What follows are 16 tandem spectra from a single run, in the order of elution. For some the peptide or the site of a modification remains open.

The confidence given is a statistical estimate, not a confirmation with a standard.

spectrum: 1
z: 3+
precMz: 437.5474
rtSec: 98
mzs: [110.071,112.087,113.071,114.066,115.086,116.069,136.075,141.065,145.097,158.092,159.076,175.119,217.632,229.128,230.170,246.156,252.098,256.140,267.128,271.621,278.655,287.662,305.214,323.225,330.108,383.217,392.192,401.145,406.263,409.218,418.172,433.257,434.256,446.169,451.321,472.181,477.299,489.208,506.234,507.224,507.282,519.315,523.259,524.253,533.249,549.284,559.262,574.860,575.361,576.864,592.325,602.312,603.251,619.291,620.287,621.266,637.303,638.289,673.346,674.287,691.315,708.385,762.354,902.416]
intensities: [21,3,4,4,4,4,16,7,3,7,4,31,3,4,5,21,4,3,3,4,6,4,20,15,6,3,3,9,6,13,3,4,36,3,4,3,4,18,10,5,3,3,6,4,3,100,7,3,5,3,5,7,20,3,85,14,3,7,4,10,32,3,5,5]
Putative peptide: unassigned

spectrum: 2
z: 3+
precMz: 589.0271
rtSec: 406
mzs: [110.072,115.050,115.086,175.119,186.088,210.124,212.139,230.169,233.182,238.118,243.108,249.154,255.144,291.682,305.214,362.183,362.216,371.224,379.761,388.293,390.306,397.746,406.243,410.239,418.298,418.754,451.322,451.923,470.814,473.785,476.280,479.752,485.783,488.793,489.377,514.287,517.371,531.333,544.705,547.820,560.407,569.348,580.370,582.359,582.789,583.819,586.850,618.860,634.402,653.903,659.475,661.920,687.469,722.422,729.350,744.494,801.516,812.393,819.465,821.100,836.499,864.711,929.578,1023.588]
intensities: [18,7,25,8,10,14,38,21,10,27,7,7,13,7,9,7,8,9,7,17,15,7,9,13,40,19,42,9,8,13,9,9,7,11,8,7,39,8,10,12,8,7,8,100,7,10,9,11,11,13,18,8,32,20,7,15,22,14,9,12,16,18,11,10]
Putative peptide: (+304.21)-LVAVGGQ(+0.98)PRMK(+304.21) (65%) / (+304.21)-LVAVGGQPRMK(+304.21) as its M+1 isotope (20%)
A deamidated peptide is hard to tell from a heavier isotope of the unmodified one.
Annotated peaks (best match):
y2^2: 291.682
intact tag: 305.214
a1: 390.306
b1: 418.298
y1: 451.322
a2: 489.377
b2: 517.371
a3: 560.407
y2: 582.359
a4: 659.475
b4: 687.469
b5: 744.494
b6: 801.516

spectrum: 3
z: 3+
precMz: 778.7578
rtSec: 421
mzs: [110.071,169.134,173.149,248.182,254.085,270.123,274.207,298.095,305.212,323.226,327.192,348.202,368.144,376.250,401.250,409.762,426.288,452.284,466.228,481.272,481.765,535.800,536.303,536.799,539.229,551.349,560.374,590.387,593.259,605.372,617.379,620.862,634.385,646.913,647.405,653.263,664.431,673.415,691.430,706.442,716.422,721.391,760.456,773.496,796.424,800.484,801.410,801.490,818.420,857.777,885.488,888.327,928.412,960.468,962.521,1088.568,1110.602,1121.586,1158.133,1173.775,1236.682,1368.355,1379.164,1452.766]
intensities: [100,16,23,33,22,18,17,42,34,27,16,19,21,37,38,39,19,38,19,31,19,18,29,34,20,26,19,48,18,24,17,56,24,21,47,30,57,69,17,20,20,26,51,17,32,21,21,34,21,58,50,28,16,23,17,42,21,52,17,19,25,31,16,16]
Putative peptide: (+304.21)-FVIHC(+57.02)HIPQWGSDK(+304.21) as its M+2 isotope (99%)
Elemental formula: C95[13C]14H164N24[15N]4O26S
Monoisotopic mass: 2331.2443 Da
Stretches of unproven order: C5-I7, P8-G11, S12-K14
Annotated peaks:
immonium H: 110.071
intact tag: 305.212
y3^2: 327.192
internal HIP: 348.202
b4^2: 401.250
b1: 452.284
b2: 551.349
b3: 664.431
a4: 773.496
b4: 801.490
y7: 1121.586

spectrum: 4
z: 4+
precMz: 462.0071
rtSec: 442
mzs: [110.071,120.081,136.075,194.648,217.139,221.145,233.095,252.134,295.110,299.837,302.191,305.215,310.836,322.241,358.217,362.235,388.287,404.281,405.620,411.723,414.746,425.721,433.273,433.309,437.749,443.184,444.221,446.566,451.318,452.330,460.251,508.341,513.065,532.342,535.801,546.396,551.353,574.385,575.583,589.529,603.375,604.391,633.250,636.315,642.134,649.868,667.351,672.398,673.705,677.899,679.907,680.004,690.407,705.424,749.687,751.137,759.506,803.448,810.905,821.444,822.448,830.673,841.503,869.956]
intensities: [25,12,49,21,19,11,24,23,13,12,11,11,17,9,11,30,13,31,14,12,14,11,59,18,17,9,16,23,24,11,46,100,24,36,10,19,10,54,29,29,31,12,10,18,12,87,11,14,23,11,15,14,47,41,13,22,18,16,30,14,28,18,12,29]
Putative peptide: (+304.21)-GVLMYGPPGC(+57.02)GK(+304.21) as its M+1 isotope (99%)
Elemental formula: C70[13C]14H136N16[15N]4O21S2
Monoisotopic mass: 1842.9981 Da
Stretches of unproven order: V2-L3, Y5-G6, P8-C10
Annotated peaks:
immonium Y: 136.075
internal GPP: 252.134
intact tag: 305.215
b1: 362.235
y5^2: 411.723
a2: 433.309
y1: 451.318
y6^2: 460.251
y2: 508.341
a3: 546.396
b3: 574.385
b4: 705.424
y5: 822.448

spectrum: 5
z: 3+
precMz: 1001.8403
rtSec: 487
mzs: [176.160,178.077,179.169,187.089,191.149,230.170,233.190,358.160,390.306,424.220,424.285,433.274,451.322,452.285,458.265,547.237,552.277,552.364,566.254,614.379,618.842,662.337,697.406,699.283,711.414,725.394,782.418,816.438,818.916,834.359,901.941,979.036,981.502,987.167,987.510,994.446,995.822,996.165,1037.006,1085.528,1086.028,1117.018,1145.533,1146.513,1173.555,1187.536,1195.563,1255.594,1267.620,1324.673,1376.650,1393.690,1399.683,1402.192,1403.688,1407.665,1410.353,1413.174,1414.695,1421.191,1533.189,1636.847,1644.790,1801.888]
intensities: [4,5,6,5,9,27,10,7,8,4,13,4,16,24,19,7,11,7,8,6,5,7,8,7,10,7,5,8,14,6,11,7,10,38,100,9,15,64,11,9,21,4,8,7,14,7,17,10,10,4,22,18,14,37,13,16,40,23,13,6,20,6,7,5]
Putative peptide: (+304.21)-FSWGAEGQ(+0.98)RPGFGYGGRASDYK(+304.21) as its M+1 isotope (55%) / (+304.21)-FSWGAEGQRPGFGYGGRASDYK(+304.21) as its M+2 isotope (15%) / something unlisted (30%)
A deamidated peptide is hard to tell from a heavier isotope of the unmodified one.
Annotated peaks (best match):
a1: 424.285
y1: 451.322
b1: 452.285
y2: 614.379
a3: 697.406
b3: 725.394
b4: 782.418
y4: 816.438
precursor-NH3^3: 995.822
precursor-NH3^3 isotope: 996.165
b18-NH3^2: 1085.528
b18-NH3^2 isotope: 1086.028
y21-NH3^2: 1267.620
b9: 1324.673
b10-H2O: 1403.688

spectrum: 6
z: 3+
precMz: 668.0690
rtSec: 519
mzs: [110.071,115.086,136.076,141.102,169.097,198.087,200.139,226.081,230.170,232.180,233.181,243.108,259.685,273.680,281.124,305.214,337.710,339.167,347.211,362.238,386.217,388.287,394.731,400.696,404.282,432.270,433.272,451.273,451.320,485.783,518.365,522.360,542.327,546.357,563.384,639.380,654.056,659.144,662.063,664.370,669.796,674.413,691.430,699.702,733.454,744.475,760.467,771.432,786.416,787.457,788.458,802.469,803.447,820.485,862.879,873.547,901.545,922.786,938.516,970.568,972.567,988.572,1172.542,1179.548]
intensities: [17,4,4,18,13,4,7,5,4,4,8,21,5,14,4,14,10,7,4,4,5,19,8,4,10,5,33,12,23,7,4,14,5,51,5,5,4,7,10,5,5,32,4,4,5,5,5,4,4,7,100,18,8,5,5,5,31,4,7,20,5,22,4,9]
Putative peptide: (+304.21)-GALQNIIPAST(-18.01)GAAK(+304.21) (75%) / (+304.21)-GALQNIIPAS(-18.01)TGAAK(+304.21) (10%) / something unlisted (15%)
Localization is not certain.
Annotated peaks (best match):
internal PA-CO: 141.102
internal PA: 169.097
internal QN: 243.108
intact tag: 305.214
internal PAST(-18.01): 339.167
b1: 362.238
b2: 433.272
y1: 451.320
y8-H2O^2: 485.783
a3: 518.365
y2: 522.360
y9-H2O^2: 542.327
b3: 546.357
precursor-H2O^3: 662.063
b4: 674.413
y5: 733.454
a5: 760.467
b5-NH3: 771.432
b5: 788.458
y6-H2O: 802.469
y6: 820.485
a6: 873.547
b6: 901.545
y8-H2O: 970.568
y8: 988.572

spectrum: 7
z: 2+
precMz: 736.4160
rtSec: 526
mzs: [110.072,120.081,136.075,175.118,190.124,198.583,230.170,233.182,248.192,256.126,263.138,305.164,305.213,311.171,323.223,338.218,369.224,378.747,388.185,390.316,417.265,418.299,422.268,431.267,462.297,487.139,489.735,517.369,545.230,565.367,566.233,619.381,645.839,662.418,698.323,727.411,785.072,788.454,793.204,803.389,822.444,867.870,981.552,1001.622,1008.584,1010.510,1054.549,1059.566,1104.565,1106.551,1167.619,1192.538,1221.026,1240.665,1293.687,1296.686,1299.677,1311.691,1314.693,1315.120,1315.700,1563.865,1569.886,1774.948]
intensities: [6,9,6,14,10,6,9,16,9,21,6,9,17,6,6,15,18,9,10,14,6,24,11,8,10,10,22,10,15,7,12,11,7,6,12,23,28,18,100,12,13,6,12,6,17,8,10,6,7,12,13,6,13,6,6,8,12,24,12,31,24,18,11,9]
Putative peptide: (+304.21)-IVLSGGSTMFR (60%) / something unlisted (40%)
Annotated peaks:
immonium F: 120.081
y1: 175.118
y2-NH3: 305.164
intact tag: 305.213
b1: 418.299
b2: 517.369
y6: 698.323
precursor-H2O^2: 727.411
y10: 1054.549

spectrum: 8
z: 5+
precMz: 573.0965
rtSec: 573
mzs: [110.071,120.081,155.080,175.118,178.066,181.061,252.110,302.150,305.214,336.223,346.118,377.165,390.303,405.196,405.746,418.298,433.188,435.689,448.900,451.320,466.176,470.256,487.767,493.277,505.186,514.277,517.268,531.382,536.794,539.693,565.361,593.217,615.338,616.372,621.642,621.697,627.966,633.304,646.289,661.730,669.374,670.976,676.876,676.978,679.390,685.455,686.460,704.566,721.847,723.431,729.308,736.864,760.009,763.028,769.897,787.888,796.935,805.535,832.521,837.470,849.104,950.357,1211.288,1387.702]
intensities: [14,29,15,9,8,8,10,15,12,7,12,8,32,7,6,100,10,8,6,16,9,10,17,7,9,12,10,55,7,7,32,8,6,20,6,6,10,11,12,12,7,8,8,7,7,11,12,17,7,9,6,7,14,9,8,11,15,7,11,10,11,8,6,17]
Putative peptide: (+304.21)-IIPGFMC(+57.02)Q(+0.98)GGDFTRHNGTGGK(+304.21) as its M+2 isotope (55%) / (+304.21)-IIPGFMC(+57.02)QGGDFTRHN(+0.98)GTGGK(+304.21) as its M+2 isotope (30%) / something unlisted (15%)
Annotated peaks (best match):
immonium H: 110.071
immonium F: 120.081
internal PG: 155.080
internal HN: 252.110
internal PGF: 302.150
intact tag: 305.214
a1: 390.303
b1: 418.298
internal PGFM: 433.188
y1: 451.320
y7^2: 487.767
b2: 531.382
y3: 565.361
internal PGFMC(+57.02): 593.217
b4: 685.455
b4 isotope: 686.460
y5: 723.431
b5: 832.521
y6: 837.470

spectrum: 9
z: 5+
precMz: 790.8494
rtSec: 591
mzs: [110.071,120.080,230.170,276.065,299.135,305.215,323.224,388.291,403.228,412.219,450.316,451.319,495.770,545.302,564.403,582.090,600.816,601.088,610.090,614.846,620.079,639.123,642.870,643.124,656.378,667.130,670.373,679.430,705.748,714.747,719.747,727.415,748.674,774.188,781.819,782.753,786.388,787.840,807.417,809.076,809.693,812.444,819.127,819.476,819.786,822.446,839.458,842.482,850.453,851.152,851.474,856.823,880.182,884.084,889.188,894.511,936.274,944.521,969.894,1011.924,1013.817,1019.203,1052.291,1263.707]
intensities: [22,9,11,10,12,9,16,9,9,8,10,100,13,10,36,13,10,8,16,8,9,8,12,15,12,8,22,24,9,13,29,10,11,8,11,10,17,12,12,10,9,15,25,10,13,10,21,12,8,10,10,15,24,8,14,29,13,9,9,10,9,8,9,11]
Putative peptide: (+304.21)-YIHSANVLHRDLK(+304.21)PSN(+0.98)LLLNTTC(+57.02)DLK(+304.21) as its M+1 isotope (45%) / (+304.21)-YIHSANVLHRDLK(+304.21)PSNLLLN(+0.98)TTC(+57.02)DLK(+304.21) as its M+1 isotope (40%) / something unlisted (15%)
Annotated peaks (best match):
immonium H: 110.071
intact tag: 305.215
b4^2: 403.228
y1: 451.319
b6^2: 495.770
b7^2: 545.302
y2: 564.403
b9^2: 670.373
y3: 679.430
b16^3: 819.127
y4: 839.458
b17^3: 856.823
b18^3: 894.511

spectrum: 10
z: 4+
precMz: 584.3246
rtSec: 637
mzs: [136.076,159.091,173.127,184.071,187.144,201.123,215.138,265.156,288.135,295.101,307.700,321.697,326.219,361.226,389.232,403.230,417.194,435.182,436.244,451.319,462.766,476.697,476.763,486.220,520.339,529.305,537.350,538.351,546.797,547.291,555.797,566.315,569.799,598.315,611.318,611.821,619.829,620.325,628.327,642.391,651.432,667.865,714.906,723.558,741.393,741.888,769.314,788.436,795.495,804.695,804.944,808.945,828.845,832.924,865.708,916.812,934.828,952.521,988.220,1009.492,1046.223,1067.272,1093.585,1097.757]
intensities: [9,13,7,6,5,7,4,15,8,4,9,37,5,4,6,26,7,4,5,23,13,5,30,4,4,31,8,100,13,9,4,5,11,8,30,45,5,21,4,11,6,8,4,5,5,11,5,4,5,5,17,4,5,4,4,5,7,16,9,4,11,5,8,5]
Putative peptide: (+304.21)-SHIYFWTLEGGSLSK(+304.21) as its M+1 isotope (99%)
Elemental formula: C97[13C]14H167N21[15N]4O29
Monoisotopic mass: 2332.2713 Da
Stretches of unproven order: S1-H2, L8-E9, G11-S12
Annotated peaks:
immonium Y: 136.076
immonium W: 159.091
internal SL-CO: 173.127
internal TL-CO: 187.144
internal SL: 201.123
internal TL: 215.138
b2^2: 265.156
internal WT: 288.135
b3^2: 321.697
y3^2: 326.219
y4-NH3^2: 361.226
b4^2: 403.230
y1: 451.319
b5^2: 476.763
y2-H2O: 520.339
b2: 529.305
y2: 538.351
b6^2: 569.799
b7-H2O^2: 611.318
b7-H2O^2 isotope: 611.821
b7^2: 620.325
b3: 642.391
y3: 651.432
b8-H2O^2: 667.865
b9^2: 741.393
y5: 795.495
b12-H2O^2: 832.924
b5: 952.521

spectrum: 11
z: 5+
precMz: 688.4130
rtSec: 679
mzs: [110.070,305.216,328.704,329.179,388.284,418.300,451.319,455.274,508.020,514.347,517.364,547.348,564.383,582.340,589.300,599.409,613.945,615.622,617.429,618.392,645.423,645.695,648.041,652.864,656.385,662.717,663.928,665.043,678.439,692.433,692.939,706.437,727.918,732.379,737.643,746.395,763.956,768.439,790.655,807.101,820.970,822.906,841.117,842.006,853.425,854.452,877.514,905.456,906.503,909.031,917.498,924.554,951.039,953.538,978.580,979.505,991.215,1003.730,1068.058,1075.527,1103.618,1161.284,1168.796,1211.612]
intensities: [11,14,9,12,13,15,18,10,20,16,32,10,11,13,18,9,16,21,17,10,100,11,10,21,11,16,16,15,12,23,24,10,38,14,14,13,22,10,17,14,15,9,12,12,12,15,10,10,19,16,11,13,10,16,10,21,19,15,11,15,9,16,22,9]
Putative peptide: (+304.21)-RLNIIIVAEGAIDTQNK(+304.21)PITSEK(+304.21) as its M+2 isotope (90%)
Elemental formula: C134[13C]21H266N34[15N]6O45
Monoisotopic mass: 3435.0282 Da
Stretches of unproven order: R1-I6, V7-A8, A11-D13, T14-K17, P18-I19, T20-E22
Annotated peaks:
intact tag: 305.216
y1: 451.319
b6^2: 514.347
b8^2: 599.409
b9^2: 663.928
b10^2: 692.433
b10^2 isotope: 692.939
y4: 768.439
b13^2: 842.006
y10^2: 877.514
y6: 978.580

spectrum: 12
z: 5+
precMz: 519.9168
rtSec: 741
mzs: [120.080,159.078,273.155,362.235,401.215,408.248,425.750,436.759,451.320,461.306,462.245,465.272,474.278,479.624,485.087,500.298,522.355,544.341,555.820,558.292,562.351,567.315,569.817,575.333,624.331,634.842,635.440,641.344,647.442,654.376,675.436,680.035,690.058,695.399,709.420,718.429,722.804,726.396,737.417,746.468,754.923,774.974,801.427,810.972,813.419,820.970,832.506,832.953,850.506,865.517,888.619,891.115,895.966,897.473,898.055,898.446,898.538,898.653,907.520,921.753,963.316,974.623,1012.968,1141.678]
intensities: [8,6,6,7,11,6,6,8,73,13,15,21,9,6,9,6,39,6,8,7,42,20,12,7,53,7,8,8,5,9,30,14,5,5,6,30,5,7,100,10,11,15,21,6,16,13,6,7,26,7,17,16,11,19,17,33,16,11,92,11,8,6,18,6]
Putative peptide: (+304.21)-GVTIASGGVLPNIHPELLAK(+304.21) as its M+1 isotope (99%)
Elemental formula: C106[13C]14H202N26[15N]4O32
Monoisotopic mass: 2593.5453 Da
Stretches of unproven order: S6-V9, P11-H14, P15-L17
Annotated peaks:
b1: 362.235
y1: 451.320
b2: 461.306
internal PNIH: 462.245
y2: 522.355
b3-H2O: 544.341
b3: 562.351
y3: 635.440
a4: 647.442
b4: 675.436
y10-H2O^2: 709.420
y10^2: 718.429
b5: 746.468
y11^2: 774.974
b14^2: 810.972
precursor^3: 865.517
y6: 974.623
b10-H2O: 1141.678

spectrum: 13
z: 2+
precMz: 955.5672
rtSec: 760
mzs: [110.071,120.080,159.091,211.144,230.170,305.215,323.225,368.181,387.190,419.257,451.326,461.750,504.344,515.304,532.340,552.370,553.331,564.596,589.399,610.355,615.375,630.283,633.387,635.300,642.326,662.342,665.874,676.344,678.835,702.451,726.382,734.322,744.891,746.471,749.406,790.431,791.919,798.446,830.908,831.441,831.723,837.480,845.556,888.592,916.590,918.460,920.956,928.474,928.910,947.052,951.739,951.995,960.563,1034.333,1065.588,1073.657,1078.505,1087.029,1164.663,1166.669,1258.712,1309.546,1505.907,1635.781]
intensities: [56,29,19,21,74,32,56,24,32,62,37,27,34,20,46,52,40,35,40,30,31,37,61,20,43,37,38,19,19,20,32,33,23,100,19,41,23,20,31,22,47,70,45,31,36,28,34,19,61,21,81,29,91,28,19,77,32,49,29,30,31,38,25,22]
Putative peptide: (+304.21)-NLTLVDLPGMTK(+304.21) (99%)
Elemental formula: C73[13C]14H150N16[15N]4O24S
Monoisotopic mass: 1909.1204 Da
Stretches of unproven order: P8-M10
Annotated peaks:
intact tag: 305.215
b1: 419.257
y1: 451.326
a2: 504.344
b2: 532.340
y2: 552.370
b3-H2O: 615.375
b3: 633.387
b4: 746.471
y5: 837.480
precursor-NH3^2: 947.052
b6: 960.563
y7: 1065.588
b7: 1073.657
y8: 1164.663

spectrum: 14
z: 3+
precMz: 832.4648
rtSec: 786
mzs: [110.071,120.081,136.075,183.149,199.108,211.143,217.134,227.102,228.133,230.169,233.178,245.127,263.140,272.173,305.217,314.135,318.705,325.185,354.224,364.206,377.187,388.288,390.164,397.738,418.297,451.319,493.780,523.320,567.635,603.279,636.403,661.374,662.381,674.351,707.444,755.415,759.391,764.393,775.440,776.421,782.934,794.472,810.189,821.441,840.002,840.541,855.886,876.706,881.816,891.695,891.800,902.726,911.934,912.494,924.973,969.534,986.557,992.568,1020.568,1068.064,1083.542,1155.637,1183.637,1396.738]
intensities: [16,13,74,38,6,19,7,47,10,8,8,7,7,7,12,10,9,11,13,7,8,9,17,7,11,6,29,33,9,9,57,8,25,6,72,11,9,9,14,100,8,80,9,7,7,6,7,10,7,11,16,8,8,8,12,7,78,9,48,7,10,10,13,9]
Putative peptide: (+304.21)-AFLASPEYVNLPINGN(-17.03)GK(+304.21) (65%) / (+304.21)-AFLASPEYVNLPIN(-17.03)GNGK(+304.21) (5%) / something unlisted (30%)
Localization is not certain.
Annotated peaks (best match):
immonium F: 120.081
immonium Y: 136.075
internal LP-CO: 183.149
internal PE-CO: 199.108
internal LP: 211.143
internal PE: 227.102
internal NL: 228.133
internal YV: 263.140
intact tag: 305.217
internal SPE: 314.135
internal NLP: 325.185
internal PEY: 390.164
y1: 451.319
y7^2: 493.780
b2: 523.320
internal PEYVN: 603.279
b3: 636.403
y4: 662.381
b4: 707.444
y5-NH3: 759.391
y5: 776.421
b5: 794.472
y7-NH3: 969.534
y7: 986.557
a7: 992.568
b7: 1020.568
a8: 1155.637
b8: 1183.637
b10: 1396.738

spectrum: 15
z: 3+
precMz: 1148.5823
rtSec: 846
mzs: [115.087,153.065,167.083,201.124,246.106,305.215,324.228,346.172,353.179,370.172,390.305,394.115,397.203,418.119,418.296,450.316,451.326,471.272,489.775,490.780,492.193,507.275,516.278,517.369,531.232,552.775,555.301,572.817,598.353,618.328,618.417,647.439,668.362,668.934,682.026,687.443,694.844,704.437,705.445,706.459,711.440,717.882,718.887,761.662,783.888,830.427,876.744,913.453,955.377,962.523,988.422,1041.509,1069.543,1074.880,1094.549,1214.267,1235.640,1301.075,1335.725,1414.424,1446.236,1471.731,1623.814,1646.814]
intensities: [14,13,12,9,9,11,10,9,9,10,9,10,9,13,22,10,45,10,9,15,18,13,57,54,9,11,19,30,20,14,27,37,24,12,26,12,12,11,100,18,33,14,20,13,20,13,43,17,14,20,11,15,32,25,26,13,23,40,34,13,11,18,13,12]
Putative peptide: (+304.21)-LVTSPC(+57.02)C(+57.02)IVTSTYGWTAN(+0.98)MERIM(+15.99)K(+304.21) (80%) / (+304.21)-LVTSPC(+57.02)C(+57.02)IVTSTYGWTANMERIM(+15.99)K(+304.21) as its M+1 isotope (10%)
A deamidated peptide is hard to tell from a heavier isotope of the unmodified one.
Annotated peaks (best match):
intact tag: 305.215
a1: 390.305
internal PC(+57.02)C(+57.02): 418.119
b1: 418.296
y1: 451.326
b2: 517.369
y6-H2O^2: 555.301
y2: 598.353
b3: 618.417
y3-CH4SO: 647.439
b4-H2O: 687.443
b4: 705.445
y3: 711.440
b6: 962.523
b8: 1235.640
b12: 1623.814

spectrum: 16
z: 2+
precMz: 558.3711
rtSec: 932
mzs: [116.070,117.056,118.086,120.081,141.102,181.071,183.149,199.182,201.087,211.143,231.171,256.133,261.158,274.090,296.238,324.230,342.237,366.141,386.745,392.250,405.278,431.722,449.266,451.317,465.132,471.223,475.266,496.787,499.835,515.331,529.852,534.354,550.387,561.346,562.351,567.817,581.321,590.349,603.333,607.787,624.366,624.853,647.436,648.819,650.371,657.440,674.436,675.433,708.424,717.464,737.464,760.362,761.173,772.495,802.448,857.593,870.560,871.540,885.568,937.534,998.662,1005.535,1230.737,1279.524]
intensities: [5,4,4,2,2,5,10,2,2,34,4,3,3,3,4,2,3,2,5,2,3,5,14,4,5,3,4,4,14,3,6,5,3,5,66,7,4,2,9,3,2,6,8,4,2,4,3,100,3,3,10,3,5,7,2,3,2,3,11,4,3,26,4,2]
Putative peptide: (+304.21)-SGILPILV (90%) / (+304.21)-SGLLPILV (10%)
I/L variants: identical fragment masses.
Elemental formula: C47[13C]7H95N9[15N]2O13
Monoisotopic mass: 1114.7286 Da
Stretches of unproven order: none
Annotated peaks (best match):
y1: 118.086
internal LP-CO: 183.149
internal LP: 211.143
y2: 231.171
internal ILP: 324.230
b1: 392.250
b2: 449.266
a3: 534.354
b3: 562.351
a4: 647.436
b4: 675.433
b5: 772.495
b6: 885.568
b7: 998.662

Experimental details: Source organism: Homo sapiens. Proteolysis: trypsin. Instrument: Orbitrap Astral; fragmentation: HCD.